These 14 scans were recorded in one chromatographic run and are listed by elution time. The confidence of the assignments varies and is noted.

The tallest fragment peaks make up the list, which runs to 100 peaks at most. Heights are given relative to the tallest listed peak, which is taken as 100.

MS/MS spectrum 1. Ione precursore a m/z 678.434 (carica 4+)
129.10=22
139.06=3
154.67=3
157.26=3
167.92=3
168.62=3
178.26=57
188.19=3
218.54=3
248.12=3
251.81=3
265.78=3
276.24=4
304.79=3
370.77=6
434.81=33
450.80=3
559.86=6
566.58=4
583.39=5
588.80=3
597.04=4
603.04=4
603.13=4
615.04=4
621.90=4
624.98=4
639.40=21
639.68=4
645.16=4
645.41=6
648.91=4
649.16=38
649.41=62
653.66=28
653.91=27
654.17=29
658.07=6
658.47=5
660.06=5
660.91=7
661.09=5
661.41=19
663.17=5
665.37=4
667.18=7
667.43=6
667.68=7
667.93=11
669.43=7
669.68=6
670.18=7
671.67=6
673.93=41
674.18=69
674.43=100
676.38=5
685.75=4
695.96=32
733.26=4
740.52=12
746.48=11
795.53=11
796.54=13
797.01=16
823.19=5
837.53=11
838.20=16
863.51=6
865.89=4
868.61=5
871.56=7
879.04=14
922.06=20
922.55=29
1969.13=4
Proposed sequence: AKKRKKKSYTTPKKNKHKRKKV (prob. 90%)
PTMs: none; Intensity explained: 46%; Bonds covered: 9 of 21; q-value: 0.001; Protein match: Ubiquitin-ribosomal protein eS31 fusion protein (RPS27A, P62979)
Fragment assignments: b6++ = 370.77, b7++ = 434.81, b9++ = 559.86, y9++ = 583.39, y15+++ = 615.04, b16+++ = 639.40, y5 = 658.47, b11++ = 660.91, p-H2O++++ = 673.93, p-NH3++++ = 674.18, p-NH3++++ isotope = 674.43, y11++ = 695.96, b6 = 740.52, y12++ = 746.48, y6 = 795.53, y13++ = 797.01, b14++ = 837.53, b7 = 868.61, y15++ = 922.06, y15++ isotope = 922.55

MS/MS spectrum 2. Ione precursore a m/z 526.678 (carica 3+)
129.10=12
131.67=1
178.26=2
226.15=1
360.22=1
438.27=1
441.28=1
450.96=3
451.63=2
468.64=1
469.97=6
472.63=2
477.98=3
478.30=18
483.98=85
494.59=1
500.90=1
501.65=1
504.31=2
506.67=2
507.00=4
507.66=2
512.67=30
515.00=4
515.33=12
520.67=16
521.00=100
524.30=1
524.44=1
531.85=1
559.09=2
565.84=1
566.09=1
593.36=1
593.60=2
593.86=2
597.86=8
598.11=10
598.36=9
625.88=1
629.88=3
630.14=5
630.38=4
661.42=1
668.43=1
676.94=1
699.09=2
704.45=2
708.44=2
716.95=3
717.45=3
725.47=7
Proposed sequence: KPAIRRLARRGGVK (prob. 90%)
PTMs: none; Intensity explained: 60%; Bonds covered: 4 of 13; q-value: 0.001; Protein match: Histone H4 (H4C1, P62805)
Fragment assignments: y1-H2O = 129.10, b2 = 226.15, y4 = 360.22, y12+++ = 451.63, y13+++ = 483.98, p-H2O+++ = 520.67, p-NH3+++ = 521.00, b9++ = 531.85, y12-NH3++ = 668.43, y12++ = 676.94, y13-NH3++ = 716.95, y13-NH3++ isotope = 717.45, y13++ = 725.47

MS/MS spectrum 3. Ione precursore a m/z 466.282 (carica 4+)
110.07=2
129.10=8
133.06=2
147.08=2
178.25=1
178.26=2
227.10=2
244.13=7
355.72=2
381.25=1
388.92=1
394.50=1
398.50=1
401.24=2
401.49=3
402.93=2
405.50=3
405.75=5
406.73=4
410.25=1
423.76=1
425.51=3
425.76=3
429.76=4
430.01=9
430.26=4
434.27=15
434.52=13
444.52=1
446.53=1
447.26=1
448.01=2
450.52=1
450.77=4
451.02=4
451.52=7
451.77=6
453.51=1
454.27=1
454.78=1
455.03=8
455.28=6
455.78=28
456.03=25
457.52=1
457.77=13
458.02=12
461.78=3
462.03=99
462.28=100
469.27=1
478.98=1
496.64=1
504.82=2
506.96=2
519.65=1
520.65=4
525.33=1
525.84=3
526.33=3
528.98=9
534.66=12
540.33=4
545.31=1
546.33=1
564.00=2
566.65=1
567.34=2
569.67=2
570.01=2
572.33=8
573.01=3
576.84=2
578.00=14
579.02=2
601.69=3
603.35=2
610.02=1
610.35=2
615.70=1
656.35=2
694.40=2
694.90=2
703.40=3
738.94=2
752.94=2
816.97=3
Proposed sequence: IGRNIRAIRRARANPQ (prob. 80%)
Fragment assignments: y1 = 147.08, y2-NH3 = 227.10, y2 = 244.13, b6++ = 355.72, b10+++ = 402.93, y7++ = 406.73, p-H2O++++ = 461.78, p-NH3++++ = 462.03, p-NH3++++ isotope = 462.28, b9++ = 525.84, b14+++ = 540.33, y10++ = 576.84, y6 = 656.35

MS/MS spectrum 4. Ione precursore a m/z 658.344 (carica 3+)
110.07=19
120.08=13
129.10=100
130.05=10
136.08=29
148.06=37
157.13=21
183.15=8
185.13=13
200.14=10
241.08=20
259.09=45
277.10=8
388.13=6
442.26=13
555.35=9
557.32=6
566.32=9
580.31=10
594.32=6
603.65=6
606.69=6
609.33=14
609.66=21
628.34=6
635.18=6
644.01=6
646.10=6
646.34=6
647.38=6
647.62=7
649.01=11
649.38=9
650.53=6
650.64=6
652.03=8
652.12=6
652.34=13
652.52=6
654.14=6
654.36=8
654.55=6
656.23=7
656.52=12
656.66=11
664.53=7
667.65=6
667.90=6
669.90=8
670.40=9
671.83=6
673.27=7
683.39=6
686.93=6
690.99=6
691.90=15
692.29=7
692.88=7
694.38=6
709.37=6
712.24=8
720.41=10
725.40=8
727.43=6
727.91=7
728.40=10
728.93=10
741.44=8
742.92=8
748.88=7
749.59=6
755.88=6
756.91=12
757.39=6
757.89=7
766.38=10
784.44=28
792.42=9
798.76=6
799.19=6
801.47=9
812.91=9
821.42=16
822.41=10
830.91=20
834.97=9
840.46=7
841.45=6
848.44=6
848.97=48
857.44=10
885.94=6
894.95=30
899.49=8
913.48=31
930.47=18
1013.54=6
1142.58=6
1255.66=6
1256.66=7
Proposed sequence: LAKELTAEKRLEGQEEE (prob. 99%)
PTMs: none; Intensity explained: 36%; Bonds covered: 11 of 16; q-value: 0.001; Protein match: Chromogranin-A (CHGA, P10645)
Fragment assignments: y1-H2O = 130.05, y1 = 148.06, a2 = 157.13, b2 = 185.13, y2-H2O = 259.09, y2 = 277.10, y3-H2O = 388.13, b4 = 442.26, b5 = 555.35, p-H2O+++ = 652.34, b12-NH3++ = 683.39, b12++ = 691.90, b13++ = 720.41, b7 = 727.43, y13++ = 766.38, b14++ = 784.44, y14++ = 830.91, b15-NH3++ = 840.46, b15++ = 848.97, y15-H2O++ = 885.94, y15++ = 894.95, b16++ = 913.48, y16++ = 930.47

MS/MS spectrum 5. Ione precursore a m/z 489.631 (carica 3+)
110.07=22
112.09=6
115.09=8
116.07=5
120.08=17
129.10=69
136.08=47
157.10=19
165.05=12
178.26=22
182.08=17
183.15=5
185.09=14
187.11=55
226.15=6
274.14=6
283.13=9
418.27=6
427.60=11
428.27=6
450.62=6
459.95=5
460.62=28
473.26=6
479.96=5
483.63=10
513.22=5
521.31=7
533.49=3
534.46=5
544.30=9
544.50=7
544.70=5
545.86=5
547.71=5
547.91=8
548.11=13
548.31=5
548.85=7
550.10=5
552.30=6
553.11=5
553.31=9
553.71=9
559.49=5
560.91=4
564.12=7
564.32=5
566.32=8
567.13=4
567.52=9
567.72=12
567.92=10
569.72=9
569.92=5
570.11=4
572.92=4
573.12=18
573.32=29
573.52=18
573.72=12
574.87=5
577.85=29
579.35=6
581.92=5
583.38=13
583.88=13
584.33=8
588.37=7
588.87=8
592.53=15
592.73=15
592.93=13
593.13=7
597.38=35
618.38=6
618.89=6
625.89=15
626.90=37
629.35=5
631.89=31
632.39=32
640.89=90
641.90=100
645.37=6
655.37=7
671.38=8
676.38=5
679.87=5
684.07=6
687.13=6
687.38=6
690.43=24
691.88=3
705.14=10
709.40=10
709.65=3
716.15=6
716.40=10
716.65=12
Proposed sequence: SPKLRTLARGLSPA (prob. 95%)
PTMs: none; Intensity explained: 38%; Bonds covered: 7 of 13; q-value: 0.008; Protein match: Heparanase (HPSE, Q9Y251)
Fragment assignments: immonium R-NH3 = 112.09, b3++ = 157.10, b2 = 185.09, y2 = 187.11, y3 = 274.14, y13+++ = 460.62, p-H2O+++ = 483.63, y10++ = 521.31, y11++ = 577.85, b11-H2O++ = 588.37, b11-H2O++ isotope = 588.87, b11++ = 597.38, b12-H2O++ = 631.89, b12-H2O++ isotope = 632.39, b12++ = 640.89, y12++ = 641.90, y7 = 671.38, y13++ = 690.43

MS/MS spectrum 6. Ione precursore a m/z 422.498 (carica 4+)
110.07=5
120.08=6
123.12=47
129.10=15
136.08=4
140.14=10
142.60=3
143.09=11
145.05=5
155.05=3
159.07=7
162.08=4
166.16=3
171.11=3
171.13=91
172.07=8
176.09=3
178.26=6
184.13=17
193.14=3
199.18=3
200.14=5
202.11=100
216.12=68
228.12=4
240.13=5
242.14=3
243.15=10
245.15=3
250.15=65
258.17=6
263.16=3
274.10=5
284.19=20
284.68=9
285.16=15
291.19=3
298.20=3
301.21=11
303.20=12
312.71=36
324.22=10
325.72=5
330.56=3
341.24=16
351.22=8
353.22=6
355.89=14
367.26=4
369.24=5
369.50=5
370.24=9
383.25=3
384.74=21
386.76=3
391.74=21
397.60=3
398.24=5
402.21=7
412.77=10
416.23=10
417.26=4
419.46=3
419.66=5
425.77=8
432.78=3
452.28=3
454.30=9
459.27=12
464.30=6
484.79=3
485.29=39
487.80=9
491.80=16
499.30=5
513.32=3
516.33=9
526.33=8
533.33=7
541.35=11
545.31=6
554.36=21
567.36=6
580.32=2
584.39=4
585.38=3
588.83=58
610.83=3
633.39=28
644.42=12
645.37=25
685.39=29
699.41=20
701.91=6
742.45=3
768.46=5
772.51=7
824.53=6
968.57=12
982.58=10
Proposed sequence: IGNIISDAMKKVGRKG (prob. 99%)
PTMs: none; Intensity explained: 20%; Bonds covered: 11 of 15; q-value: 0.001; Protein match: 60 kDa heat shock protein, mitochondrial (HSPD1, P10809)
Fragment assignments: b2 = 171.11, y5-NH3++ = 250.15, b3 = 285.16, a4 = 370.24, y7++ = 386.76, b4 = 398.24, y4 = 417.26, y8++ = 452.28, y9++ = 487.80, y5-NH3 = 499.30, y5 = 516.33, y10++ = 545.31, y11-NH3++ = 580.32, y11++ = 588.83, y6 = 644.42, y12++ = 645.37, y13++ = 701.91, y7 = 772.51

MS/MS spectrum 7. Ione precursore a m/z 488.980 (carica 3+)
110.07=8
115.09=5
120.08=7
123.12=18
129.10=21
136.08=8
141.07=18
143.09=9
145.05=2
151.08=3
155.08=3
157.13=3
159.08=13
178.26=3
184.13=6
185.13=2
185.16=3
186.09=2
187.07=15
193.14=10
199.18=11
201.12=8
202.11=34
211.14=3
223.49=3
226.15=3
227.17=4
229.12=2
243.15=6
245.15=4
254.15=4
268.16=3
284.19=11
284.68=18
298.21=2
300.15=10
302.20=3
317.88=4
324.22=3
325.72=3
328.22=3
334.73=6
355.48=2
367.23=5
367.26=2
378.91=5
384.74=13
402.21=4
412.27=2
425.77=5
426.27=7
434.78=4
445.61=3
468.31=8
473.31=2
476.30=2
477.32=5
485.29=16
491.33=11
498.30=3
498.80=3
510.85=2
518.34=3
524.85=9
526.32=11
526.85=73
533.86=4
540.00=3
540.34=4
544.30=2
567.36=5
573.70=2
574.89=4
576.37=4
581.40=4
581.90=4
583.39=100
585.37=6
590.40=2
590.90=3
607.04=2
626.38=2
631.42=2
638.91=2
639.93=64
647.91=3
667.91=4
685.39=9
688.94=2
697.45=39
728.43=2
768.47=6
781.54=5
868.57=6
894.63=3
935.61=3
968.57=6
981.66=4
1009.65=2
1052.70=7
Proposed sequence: ADIIALARKKGPLV (prob. 99%)
PTMs: none; Intensity explained: 49%; Bonds covered: 7 of 13; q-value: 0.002; Protein match: Dihydropyrimidinase-related protein 1 (CRMP1, Q14194)
Fragment assignments: int GP = 155.08, int IA-CO = 157.13, a2 = 159.08, int IA = 185.13, b2 = 187.07, int II-CO = 199.18, int DI-CO = 201.12, int PL = 211.14, int II = 227.17, int DI = 229.12, int GPL = 268.16, int IIA = 298.21, b3 = 300.15, y3 = 328.22, y4-H2O = 367.23, y8-NH3++ = 426.27, y9++ = 491.33, y10-NH3++ = 518.34, y10++ = 526.85, y11++ = 583.39, y12-NH3++ = 631.42, y12++ = 639.93, y13-NH3++ = 688.94, y13++ = 697.45, y8 = 868.57, y9 = 981.66, y10 = 1052.70

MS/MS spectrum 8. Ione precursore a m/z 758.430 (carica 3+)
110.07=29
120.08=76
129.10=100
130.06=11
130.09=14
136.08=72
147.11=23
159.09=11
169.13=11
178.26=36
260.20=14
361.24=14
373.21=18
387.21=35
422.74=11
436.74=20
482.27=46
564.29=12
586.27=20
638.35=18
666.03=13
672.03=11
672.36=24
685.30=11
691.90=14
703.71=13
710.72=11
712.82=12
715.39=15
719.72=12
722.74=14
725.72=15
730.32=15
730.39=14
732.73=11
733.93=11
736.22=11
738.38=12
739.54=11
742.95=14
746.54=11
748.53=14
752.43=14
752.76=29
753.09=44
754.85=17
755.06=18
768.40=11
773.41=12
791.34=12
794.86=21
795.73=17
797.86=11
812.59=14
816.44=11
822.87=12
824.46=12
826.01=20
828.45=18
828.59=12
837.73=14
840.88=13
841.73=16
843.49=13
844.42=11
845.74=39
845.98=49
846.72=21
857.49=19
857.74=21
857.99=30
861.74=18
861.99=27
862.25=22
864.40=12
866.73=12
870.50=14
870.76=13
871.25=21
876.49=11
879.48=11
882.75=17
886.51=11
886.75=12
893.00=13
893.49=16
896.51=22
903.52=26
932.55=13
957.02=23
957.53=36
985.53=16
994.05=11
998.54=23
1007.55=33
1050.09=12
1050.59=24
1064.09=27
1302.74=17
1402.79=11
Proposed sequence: LPRDPGHVVEQLSRSLQTLK (prob. 90%)
PTMs: none; Intensity explained: 28%; Bonds covered: 9 of 19; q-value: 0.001; Protein match: Neuronal pentraxin-2 (NPTX2, P47972)
Fragment assignments: immonium H = 110.07, y1-H2O = 129.10, y1-NH3 = 130.09, y1 = 147.11, y2 = 260.20, y3 = 361.24, b7++ = 387.21, b8++ = 436.74, b4 = 482.27, p-H2O+++ = 752.43, p-H2O+++ isotope = 752.76, b7 = 773.41, b16++ = 893.00, y16++ = 896.51, y8 = 932.55, b17++ = 957.02, b17++ isotope = 957.53, b18-H2O++ = 998.54, b18++ = 1007.55, b19++ = 1064.09, y11 = 1302.74

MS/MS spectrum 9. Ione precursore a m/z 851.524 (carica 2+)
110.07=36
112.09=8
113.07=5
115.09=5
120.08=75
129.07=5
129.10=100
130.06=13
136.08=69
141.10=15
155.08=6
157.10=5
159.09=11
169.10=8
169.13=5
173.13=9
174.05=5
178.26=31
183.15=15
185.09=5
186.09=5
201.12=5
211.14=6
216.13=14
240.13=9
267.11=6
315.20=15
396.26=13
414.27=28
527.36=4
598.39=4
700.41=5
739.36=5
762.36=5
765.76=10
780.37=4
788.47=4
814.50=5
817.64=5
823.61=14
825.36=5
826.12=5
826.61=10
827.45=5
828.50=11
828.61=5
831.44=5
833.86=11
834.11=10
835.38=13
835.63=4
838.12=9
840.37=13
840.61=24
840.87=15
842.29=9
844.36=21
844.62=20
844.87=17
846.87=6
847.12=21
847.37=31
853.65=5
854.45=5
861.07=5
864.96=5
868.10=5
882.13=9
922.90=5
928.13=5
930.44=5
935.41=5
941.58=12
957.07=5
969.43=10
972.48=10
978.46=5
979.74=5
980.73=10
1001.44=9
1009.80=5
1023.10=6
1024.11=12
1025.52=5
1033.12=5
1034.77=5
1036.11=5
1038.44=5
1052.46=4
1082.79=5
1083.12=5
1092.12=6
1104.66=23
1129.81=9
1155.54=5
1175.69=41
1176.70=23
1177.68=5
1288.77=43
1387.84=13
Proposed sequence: VSKVIAYLKRLVNAAG (prob. 90%)
PTMs: none; Intensity explained: 25%; Bonds covered: 7 of 15; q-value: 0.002; Protein match: Secretogranin-2 (SCG2, P13521)
Fragment assignments: immonium R-NH3 = 112.09, y2-H2O = 129.07, immonium Y = 136.08, b2-H2O = 169.10, b3 = 315.20, b4-H2O = 396.26, b4 = 414.27, b5 = 527.36, b6 = 598.39, y7 = 700.41, y8 = 828.50, y9 = 941.58, y10 = 1104.66, y11 = 1175.69, y12 = 1288.77, y13 = 1387.84

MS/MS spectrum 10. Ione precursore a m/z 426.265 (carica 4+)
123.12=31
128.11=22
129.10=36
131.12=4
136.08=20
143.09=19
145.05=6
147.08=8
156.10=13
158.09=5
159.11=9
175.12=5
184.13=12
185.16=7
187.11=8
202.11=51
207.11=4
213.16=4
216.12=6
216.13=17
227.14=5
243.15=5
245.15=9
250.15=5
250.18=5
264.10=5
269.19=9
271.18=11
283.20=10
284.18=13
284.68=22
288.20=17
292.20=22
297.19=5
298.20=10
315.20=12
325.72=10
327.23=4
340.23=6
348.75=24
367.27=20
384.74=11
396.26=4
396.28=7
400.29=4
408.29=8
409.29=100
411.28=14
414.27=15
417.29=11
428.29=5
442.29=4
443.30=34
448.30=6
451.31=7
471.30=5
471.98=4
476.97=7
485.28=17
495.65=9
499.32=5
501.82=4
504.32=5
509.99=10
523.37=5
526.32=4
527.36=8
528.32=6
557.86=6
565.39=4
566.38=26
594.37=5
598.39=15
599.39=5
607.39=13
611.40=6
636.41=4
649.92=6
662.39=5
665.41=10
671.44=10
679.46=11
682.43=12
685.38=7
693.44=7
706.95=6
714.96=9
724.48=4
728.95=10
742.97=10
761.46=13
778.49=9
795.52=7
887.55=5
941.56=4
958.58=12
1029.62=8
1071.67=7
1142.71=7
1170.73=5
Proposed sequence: VSKVIAYLKRLVNAAG (prob. 90%)
PTMs: none; Intensity explained: 14%; Bonds covered: 10 of 15; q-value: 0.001; Protein match: Secretogranin-2 (SCG2, P13521)
Fragment assignments: immonium Y = 136.08, y2 = 147.08, a2 = 159.11, b2 = 187.11, b3-H2O = 297.19, b3 = 315.20, b4-H2O = 396.26, b4 = 414.27, y9++ = 471.30, b13+++ = 495.65, b9++ = 501.82, b5 = 527.36, b6 = 598.39, b11++ = 636.41, b13++ = 742.97, b7 = 761.46, b14++ = 778.49

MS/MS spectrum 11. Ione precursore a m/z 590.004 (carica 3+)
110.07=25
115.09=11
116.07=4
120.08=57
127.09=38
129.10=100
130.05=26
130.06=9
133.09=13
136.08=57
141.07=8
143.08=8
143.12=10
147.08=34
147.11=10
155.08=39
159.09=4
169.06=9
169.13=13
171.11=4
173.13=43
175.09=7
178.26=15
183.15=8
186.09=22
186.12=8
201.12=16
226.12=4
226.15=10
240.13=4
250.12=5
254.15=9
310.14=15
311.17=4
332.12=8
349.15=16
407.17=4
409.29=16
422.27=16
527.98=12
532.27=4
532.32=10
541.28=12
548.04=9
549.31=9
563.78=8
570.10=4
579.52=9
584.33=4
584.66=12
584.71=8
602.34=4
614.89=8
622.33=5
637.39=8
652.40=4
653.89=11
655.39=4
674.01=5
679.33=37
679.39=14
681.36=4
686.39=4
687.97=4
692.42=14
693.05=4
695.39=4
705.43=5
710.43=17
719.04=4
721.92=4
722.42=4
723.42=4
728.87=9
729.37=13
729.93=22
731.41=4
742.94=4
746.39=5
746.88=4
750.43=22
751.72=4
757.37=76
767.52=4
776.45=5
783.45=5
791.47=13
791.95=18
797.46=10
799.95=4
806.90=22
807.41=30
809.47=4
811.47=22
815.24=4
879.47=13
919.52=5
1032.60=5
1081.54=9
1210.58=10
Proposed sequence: ANYIKILRKMLNYQ (prob. 90%)
PTMs: none; Intensity explained: 22%; Bonds covered: 5 of 13; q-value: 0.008; Protein match: Galactocerebrosidase (GALC, P54803)
Fragment assignments: y1-NH3 = 130.05, immonium Y = 136.08, y1 = 147.08, b2-NH3 = 169.06, b2 = 186.09, y2 = 310.14, b3-NH3 = 332.12, b3 = 349.15, p-NH3+++ = 584.33, y10++ = 653.89, b6-NH3 = 686.39, y11++ = 710.43, b12++ = 729.93, y12-NH3++ = 783.45, y12++ = 791.95, b13++ = 811.47

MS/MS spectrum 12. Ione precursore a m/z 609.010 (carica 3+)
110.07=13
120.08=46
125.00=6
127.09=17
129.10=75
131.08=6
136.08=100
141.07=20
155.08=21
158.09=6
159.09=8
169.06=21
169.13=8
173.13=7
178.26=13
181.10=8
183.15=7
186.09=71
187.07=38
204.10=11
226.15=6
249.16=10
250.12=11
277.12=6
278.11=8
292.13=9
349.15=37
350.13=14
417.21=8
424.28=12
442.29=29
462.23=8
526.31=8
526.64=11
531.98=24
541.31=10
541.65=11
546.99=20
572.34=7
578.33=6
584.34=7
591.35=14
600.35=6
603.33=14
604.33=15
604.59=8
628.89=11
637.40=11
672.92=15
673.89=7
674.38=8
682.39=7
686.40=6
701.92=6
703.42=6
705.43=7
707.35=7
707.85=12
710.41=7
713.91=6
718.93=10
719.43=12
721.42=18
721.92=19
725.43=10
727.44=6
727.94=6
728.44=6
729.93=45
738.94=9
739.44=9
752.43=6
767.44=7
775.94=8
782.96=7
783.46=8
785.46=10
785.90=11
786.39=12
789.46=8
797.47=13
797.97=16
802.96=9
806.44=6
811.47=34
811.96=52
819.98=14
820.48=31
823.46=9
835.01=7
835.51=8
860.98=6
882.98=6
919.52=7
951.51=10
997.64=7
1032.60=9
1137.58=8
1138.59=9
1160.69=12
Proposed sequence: ANYIKILRKMLNYQG (prob. 99%)
PTMs: none; Intensity explained: 41%; Bonds covered: 7 of 14; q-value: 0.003; Protein match: Galactocerebrosidase (GALC, P54803)
Fragment assignments: immonium Y = 136.08, a2 = 158.09, b2-NH3 = 169.06, b2 = 186.09, y2-NH3 = 187.07, y2 = 204.10, b3 = 349.15, y3-NH3 = 350.13, b4 = 462.23, p-NH3+++ = 603.33, b11++ = 672.92, y11-NH3++ = 673.89, y11++ = 682.39, b6-NH3 = 686.40, b6 = 703.42, b12-NH3++ = 721.42, b12-NH3++ isotope = 721.92, b12++ = 729.93, y12++ = 738.94, y12++ isotope = 739.44, b13-NH3++ = 802.96, b13++ = 811.47, y13-NH3++ = 811.96, y13++ = 820.48

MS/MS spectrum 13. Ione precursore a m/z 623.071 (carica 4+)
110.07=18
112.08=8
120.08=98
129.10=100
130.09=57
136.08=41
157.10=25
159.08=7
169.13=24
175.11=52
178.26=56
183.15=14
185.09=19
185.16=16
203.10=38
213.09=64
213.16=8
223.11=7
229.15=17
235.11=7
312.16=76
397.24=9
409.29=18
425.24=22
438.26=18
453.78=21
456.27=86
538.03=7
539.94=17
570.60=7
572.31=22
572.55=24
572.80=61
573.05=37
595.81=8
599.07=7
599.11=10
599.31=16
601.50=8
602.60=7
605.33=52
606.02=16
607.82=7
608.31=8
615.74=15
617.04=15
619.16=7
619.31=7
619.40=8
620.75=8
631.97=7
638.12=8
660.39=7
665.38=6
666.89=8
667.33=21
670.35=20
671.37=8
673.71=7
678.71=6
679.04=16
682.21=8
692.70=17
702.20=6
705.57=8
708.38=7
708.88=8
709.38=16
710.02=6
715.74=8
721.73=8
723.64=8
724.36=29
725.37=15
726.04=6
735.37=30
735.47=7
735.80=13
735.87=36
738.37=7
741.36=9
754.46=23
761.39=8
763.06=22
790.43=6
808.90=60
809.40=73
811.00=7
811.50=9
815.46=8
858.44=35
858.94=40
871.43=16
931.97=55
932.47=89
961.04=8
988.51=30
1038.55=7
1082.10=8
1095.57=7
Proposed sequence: TTPDVIFVFGFRTHFGGGKTTGF (prob. 99%)
PTMs: none; Intensity explained: 47%; Bonds covered: 11 of 22; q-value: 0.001; Protein match: Small ribosomal subunit protein eS24 (RPS24, P62847)
Fragment assignments: immonium H = 110.07, immonium F = 120.08, a2 = 175.11, b2-H2O = 185.09, b2 = 203.10, y2 = 223.11, int PDV = 312.16, int PDVI = 425.24, int PDVIF = 572.31, y21++++ = 572.55, y21++++ isotope = 572.80, y21++++ 2nd isotope = 573.05, b16+++ = 608.31, y7 = 667.33, int PDVIFV = 671.37, y8 = 724.36, y14++ = 735.37, y14++ isotope = 735.87, y21+++ = 763.06, y15++ = 808.90, y15++ isotope = 809.40, y16++ = 858.44, y16++ isotope = 858.94, y9 = 871.43, y17++ = 931.97, y17++ isotope = 932.47, y18++ = 988.51, y20++ = 1095.57

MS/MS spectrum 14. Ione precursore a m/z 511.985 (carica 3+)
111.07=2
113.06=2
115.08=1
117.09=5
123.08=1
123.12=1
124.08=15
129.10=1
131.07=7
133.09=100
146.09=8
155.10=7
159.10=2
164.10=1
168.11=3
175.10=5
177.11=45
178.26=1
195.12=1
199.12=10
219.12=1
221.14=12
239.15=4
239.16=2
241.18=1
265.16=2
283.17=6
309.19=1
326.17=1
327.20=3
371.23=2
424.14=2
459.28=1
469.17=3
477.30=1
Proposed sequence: no reliable match

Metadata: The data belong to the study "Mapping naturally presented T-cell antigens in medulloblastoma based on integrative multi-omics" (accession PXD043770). Sample: Homo sapiens. Conditions of this sample: material: brain tumor tissue; clinical group: medulloblastoma; extract: HLA class II immunoprecipitation (Tü39 and L243). Protease: none. Fragment spectra were generated by HCD and measured on Orbitrap Fusion Lumos.